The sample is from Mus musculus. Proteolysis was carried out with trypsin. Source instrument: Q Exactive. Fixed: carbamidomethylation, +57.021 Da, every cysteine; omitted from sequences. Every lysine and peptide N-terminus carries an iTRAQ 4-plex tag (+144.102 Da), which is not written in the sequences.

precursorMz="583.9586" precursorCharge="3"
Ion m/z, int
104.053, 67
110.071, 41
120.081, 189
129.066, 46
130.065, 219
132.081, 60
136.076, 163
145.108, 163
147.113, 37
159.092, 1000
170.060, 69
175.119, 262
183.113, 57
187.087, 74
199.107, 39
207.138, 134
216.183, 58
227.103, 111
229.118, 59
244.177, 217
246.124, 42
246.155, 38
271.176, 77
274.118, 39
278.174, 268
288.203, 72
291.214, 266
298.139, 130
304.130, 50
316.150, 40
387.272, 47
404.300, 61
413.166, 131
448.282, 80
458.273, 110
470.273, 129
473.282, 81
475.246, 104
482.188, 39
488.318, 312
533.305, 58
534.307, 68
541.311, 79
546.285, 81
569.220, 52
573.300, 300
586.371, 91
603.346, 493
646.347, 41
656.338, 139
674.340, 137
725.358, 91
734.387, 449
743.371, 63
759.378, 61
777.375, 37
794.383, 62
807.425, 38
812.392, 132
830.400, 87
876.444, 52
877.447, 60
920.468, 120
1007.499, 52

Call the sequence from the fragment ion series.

The precursor ion at m/z 583.9586 carries charge 3+, so its neutral mass is 1748.854 Da.

Start at 19.018 (water plus a proton) and follow the y series from the C-terminus:
y1 175.119: +156.101 = R
y2 288.203: +113.084 = L/I
y3 387.272: +99.069 = V
y4 488.318: +101.046 = T
y5 603.346: +115.028 = D
y6 734.387: +131.041 = M
y7 920.468: +186.081 = W
y8 1007.499: +87.031 = S
Beyond the last y ion, up to the whole peptide (MH+): 742.36 = a stretch of undetermined residues

b ladder as read from the N-terminus, with a proton (1.007) as the base:
b1 244.177: +243.170 = V with the terminal +144.10
b3 470.273: +226.096 = perhaps E + P (order unknown)
b4 541.311: +71.038 = A
b5 656.338: +115.027 = perhaps D
b6 743.371: +87.033 = S
b7 830.400: +87.029 = S

Sequence with mass gaps: V[226.096 Da]A[115.027 Da]SSWMDTVLR. L = Leu or Ile.

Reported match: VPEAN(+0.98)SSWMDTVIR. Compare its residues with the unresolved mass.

- PE: calculated 226.095, observed 226.096
- N(+0.98): calculated 115.027, observed 115.027
Whole peptide: calculated 1748.853 Da, measured 1748.854.

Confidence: firm, 99%
Peak identities: 104.053 = imm(M) | 145.108 = intact tag | 159.092 = imm(W) | 175.119 = y1 | 199.107 = internal PE-CO | 216.183 = a1 | 227.103 = internal PE | 244.177 = b1 | 246.124 = internal SW-CO | 271.176 = y2-NH3 | 274.118 = internal SW | 288.203 = y2 | 298.139 = internal PEA | 316.150 = internal DTV | 387.272 = y3 | 413.166 = internal PEAN(+0.98) | 470.273 = b3 | 488.318 = y4 | 541.311 = b4 | 603.346 = y5 | 656.338 = b5 | 725.358 = b6-H2O | 734.387 = y6 | 743.371 = b6 | 812.392 = b7-H2O | 830.400 = b7 | 920.468 = y7 | 1007.499 = y8